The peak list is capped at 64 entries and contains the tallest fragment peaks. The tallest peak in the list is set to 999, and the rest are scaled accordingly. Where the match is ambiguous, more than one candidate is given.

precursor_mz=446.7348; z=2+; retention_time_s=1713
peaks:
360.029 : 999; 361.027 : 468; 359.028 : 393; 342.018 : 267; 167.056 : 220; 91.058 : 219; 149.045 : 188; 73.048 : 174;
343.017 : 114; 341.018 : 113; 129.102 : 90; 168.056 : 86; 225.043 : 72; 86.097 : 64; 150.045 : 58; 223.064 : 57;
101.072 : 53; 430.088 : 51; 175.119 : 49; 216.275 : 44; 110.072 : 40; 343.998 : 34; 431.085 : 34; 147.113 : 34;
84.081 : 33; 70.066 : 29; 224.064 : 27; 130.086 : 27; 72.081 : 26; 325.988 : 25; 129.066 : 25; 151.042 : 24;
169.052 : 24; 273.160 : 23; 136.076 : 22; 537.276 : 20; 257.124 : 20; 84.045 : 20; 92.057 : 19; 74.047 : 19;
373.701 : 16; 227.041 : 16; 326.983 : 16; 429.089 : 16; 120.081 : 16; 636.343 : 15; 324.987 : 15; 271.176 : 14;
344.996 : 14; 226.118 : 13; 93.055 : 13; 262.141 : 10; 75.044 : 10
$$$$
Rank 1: GAQVASGFR
Est. probability: 85%
Other possibilities: QAGQSVFR (prob. 5%)
PTMs: none; Chemical formula: C38H61N13O12; Theoretical neutral mass: 891.4563 Da; Explained intensity: 6%; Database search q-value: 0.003; Protein match: FAT atypical cadherin 1 (Fat1, A0A1L1SQU7); Protein positions: 3991-3999
Ion assignments, taking the likeliest candidate: y1 (175.12), y5 (537.28), y6 (636.34), b2 (129.07), b3 (257.12), y7-H2O++ (373.70), a2 (101.07), V immonium (72.08), Q-NH3 immonium (84.05), F immonium (120.08)

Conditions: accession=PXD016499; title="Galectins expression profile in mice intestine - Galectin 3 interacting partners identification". The sample was prepared from Mus musculus. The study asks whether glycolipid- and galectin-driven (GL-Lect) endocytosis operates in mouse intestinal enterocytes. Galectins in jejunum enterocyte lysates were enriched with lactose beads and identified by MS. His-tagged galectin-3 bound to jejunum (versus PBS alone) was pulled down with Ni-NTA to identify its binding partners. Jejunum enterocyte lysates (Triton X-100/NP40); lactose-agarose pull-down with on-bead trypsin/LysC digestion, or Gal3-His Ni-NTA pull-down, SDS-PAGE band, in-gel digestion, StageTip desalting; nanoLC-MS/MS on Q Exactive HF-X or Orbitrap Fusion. Sample conditions: strain: C57BL/6; material: jejunum enterocytes. Digested with trypsin. Fragment ions were generated by HCD.